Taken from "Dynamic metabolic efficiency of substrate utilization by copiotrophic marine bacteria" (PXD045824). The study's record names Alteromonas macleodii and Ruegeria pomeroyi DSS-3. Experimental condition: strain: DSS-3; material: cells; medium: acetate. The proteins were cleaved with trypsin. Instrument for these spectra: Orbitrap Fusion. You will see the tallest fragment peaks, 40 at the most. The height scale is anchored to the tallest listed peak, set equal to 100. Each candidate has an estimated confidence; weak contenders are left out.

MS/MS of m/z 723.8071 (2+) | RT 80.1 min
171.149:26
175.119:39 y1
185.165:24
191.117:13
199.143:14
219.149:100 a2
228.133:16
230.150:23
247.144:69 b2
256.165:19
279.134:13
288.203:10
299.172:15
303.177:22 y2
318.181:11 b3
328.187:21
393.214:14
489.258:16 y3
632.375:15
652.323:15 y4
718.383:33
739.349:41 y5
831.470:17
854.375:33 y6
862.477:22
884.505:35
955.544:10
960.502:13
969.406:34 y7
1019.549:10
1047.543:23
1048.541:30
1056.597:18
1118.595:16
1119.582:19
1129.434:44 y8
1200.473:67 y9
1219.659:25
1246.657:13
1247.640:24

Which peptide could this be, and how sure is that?
VFAC[Carbamidomethyl]DDSYWQR
Est. probability: 99%
Further peaks fit a co-eluting peptide: VVGAASEIGSAISQR, charge 2, m/z 722.89; its peaks: 199.143 is b2, 256.165 is b3, 718.383 is y7, 831.470 is y8, 1047.543 is y10